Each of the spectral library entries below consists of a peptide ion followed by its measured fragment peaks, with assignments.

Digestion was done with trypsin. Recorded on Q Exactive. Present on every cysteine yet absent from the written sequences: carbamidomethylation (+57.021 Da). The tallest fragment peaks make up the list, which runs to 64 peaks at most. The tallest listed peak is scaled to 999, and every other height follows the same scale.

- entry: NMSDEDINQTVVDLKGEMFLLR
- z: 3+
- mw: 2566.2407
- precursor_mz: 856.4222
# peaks
183.150 <102>
191.118 <86>
199.180 <130>
201.124 <181> internal TV
207.112 <93>
211.144 <109>
212.102 <87>
215.139 <99>
216.097 <110>
218.096 <551> a2
226.118 <217>
228.133 <87> internal IN
229.064 <160> b2-NH3
235.108 <99>
242.150 <86>
243.129 <168>
245.077 <186> internal DE
246.091 <437> b2
269.208 <115>
286.140 <91>
296.197 <112>
297.107 <108>
309.046 <121>
312.155 <86>
332.109 <88> internal SDE
334.140 <77>
343.162 <125> internal DIN
360.103 <85> internal DED
363.133 <94>
401.287 <93> y3
425.215 <104>
447.136 <230> internal SDED
496.278 <97>
525.267 <100>
589.369 <110>
679.294 <90>
679.395 <169> y5
688.328 <113>
706.350 <171>
730.377 <84>
761.353 <77>
808.439 <111> y6
816.438 <102> y14-NH3++
865.460 <999> y7
881.977 <345> y15++
892.476 <467>
972.534 <233>
993.557 <481> y8
996.033 <139> y17++
1062.585 <177>
1106.640 <640> y9
1118.070 <94> y19++
1221.667 <828> y10
1320.726 <125>
1320.735 <869> y11
1397.708 <79>
1419.806 <660> y12
1520.857 <462> y13
1762.954 <136> y15
1876.034 <198> y16
2119.103 <124>
2304.158 <154> y20-H2O
2321.165 <234>
2644.425 <101>
$$$$
Chance of being right: 0.99